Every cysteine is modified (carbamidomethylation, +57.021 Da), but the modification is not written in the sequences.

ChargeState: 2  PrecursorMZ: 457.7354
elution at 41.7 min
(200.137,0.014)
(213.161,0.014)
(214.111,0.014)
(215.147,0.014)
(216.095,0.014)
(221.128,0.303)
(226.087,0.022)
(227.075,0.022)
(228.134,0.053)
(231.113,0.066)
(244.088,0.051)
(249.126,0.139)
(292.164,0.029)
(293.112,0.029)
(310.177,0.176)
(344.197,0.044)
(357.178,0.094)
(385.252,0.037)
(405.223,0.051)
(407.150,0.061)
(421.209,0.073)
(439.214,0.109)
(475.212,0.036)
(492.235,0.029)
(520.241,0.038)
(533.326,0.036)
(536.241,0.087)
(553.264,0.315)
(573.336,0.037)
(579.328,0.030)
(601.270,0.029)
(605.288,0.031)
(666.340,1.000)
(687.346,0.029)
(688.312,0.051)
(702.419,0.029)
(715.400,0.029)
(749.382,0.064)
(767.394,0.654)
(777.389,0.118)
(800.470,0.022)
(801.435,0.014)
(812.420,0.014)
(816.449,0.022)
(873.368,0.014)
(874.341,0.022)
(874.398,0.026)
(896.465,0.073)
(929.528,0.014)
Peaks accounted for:
310.177: y2 +YK
439.214: y3 +E
553.264: y4 +N
666.340: y5 +L
767.394: y6 +T
249.126: b2 +FT
605.288: b5 +LNE
292.164: y2-H2O
421.209: y3-H2O
536.241: y4-NH3
749.382: y6-H2O
231.113: b2-H2O
344.197: b3-H2O
221.128: a2
228.134: internal LN
293.112: internal EY
357.178: internal LNE
520.241: internal LNEY
Peptide: FTLNEYK
How sure: confident, 99%
Modifications: none
Chemical formula: C43H63N9O13
Cleavages seen: 5 of 6
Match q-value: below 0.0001

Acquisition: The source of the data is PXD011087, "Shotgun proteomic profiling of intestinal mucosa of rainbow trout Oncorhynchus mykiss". Material from Oncorhynchus mykiss was analysed. The proteins had been digested by trypsin. Run on TripleTOF 5600.